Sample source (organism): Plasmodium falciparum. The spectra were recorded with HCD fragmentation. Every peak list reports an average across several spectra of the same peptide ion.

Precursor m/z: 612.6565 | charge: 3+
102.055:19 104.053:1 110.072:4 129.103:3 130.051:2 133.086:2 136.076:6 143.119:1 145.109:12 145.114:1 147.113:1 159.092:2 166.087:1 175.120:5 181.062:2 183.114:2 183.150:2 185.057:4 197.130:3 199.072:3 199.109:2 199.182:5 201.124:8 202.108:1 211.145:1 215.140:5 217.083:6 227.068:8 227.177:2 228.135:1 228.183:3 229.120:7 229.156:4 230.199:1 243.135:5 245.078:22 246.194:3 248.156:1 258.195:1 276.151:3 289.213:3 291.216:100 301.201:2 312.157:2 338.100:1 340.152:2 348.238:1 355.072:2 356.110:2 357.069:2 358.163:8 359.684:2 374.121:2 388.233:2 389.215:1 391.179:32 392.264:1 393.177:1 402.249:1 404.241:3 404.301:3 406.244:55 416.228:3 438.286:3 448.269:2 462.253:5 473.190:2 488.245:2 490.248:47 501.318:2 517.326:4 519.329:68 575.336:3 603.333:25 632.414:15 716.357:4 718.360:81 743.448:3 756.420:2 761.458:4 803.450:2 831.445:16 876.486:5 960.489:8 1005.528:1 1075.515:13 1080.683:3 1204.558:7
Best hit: (+144.10)-MDVIDLEDEIIDK(+144.10)
How sure: 99%
Modified residues: an iTRAQ 4-plex tag on the N-terminus and an iTRAQ 4-plex tag on K13; Chemical formula: C74[13C]6H134N16[15N]2O28S; Cleavages seen: 12 of 12; Residues whose order the peaks leave open: none
Fragment annotation:
* 291.216 = y1
* 406.244 = y2
* 519.329 = y3
* 632.414 = y4
* 761.458 = y5
* 876.486 = y6
* 1005.528 = y7
* 276.151 = b1
* 391.179 = b2
* 490.248 = b3
* 603.333 = b4
* 718.360 = b5
* 831.445 = b6
* 960.489 = b7
* 1075.515 = b8
* 1204.558 = b9
* 388.233 = y2-H2O
* 389.215 = y2-NH3
* 501.318 = y3-H2O
* 743.448 = y5-H2O
* 248.156 = a1
* 462.253 = a3
* 575.336 = a4
* 803.450 = a6
* 199.182 = internal II-CO
* 201.124 = internal ID-CO
* 215.140 = internal LE-CO
* 217.083 = internal ED-CO
* 227.068 = internal ED-H2O
* 227.177 = internal II
* 229.120 = internal ID
* 243.135 = internal LE
* 245.078 = internal ED
* 340.152 = internal DLE-H2O
* 356.110 = internal EDE-H2O
* 358.163 = internal DLE
* 374.121 = internal EDE
* 473.190 = internal DLED
* 102.055 = imm(E)
* 104.053 = imm(M)
* 145.109 = cleaved tag